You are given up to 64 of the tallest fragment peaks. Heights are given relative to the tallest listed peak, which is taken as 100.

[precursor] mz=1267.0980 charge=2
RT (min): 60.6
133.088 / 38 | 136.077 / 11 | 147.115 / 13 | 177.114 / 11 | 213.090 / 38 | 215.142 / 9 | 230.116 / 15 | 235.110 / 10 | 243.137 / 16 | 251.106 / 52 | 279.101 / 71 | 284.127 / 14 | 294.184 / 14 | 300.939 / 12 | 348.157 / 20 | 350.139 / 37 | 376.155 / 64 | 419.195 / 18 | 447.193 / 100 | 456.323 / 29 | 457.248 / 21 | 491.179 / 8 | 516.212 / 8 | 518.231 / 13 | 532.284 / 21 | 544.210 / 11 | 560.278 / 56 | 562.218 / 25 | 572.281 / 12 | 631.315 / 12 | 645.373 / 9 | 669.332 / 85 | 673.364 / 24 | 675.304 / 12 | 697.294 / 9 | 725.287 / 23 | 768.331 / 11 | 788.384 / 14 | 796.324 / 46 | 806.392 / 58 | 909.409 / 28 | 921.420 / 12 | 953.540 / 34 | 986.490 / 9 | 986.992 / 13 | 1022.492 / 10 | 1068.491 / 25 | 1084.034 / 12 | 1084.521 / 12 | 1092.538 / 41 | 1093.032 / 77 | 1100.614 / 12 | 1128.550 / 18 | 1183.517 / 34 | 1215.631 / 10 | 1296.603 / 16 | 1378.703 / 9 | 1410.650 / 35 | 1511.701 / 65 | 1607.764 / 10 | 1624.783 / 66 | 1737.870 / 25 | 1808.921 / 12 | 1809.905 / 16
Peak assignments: 147.12 -> y1, 294.18 -> y2, 457.25 -> y3, 572.28 -> y4, 669.33 -> y5, 806.39 -> y6, 921.42 -> y7, 1068.49 -> y8, 1183.52 -> y9, 1296.60 -> y10, 1410.65 -> y11, 1511.70 -> y12, 1624.78 -> y13, 1737.87 -> y14, 1808.92 -> y15, 986.49 -> y16(2+), 1092.54 -> y18(2+), 279.10 -> b2, 350.14 -> b3, 447.19 -> b4, 562.22 -> b5, 725.29 -> b6, 796.32 -> b7, 909.41 -> b8, 1022.49 -> b9, 788.38 -> y6-H2O, 1607.76 -> y13-NH3, 544.21 -> b5-H2O, 251.11 -> a2, 419.20 -> a4, 697.29 -> a6, 768.33 -> a7, 213.09 -> PD internal, 215.14 -> LT internal, 235.11 -> YA internal, 284.13 -> APD internal, 376.16 -> PDY internal, 560.28 -> PDYAI internal, 673.36 -> PDYAIL internal, 136.08 -> Imm-Y, 986.99 -> y16(2+) M+1, 1093.03 -> y18(2+) M+1
Top hit: DYAPDYAILTNIDFDHPDYFK (prob. 99%)
PTMs: none
Molecular formula: C119H161N25O37
Mass error: +13.0 ppm
Share of listed intensity explained: 79%
Bond coverage: 19 of 20

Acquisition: Experimental condition: material: bacterial cells; medium: meat simulation medium; time: exponential growth phase. Digested with trypsin. Setup: Q Exactive HF-X, HCD.